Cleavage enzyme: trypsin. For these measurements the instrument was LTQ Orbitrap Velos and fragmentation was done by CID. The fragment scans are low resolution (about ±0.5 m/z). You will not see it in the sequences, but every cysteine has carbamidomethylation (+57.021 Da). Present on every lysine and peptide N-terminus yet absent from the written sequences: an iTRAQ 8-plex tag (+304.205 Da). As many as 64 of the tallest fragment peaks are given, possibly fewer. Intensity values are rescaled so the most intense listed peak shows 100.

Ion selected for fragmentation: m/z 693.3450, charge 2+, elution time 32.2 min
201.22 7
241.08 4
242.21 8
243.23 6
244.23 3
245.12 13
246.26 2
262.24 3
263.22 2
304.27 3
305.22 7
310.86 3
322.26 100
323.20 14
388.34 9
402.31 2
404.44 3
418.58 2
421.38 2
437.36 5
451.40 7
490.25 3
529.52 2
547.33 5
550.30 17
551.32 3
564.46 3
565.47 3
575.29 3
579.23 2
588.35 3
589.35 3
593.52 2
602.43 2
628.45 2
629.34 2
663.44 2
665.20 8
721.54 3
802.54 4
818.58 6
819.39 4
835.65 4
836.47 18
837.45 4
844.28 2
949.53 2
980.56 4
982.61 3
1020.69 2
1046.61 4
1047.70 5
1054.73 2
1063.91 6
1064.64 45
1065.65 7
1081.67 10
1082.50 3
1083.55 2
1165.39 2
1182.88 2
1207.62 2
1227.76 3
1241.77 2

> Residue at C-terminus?
Arginine, written R.

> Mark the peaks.
y(2)-H2O 304.27
y(2)-NH3 305.22
y(2) 322.26
y(3) 437.36
y(4) 550.30
y(4) iso1 551.32
a(3) 564.46
b(4) 721.54
b(5)-H2O 818.58
b(5)-H2O iso1 819.39
b(5) 836.47
b(5) iso1 837.45
b(6) 949.53
y(8) 980.56
b(7)-H2O 1046.61
b(7) 1064.64
b(7) iso1 1065.65

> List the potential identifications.
TGEEDIDFR, 0.99

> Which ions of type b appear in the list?
b4, b5, b6 and b7.

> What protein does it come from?
Radial spoke head 1 homolog (Rsph1, A0A9K3Y812, Rattus norvegicus), residues 266 to 274.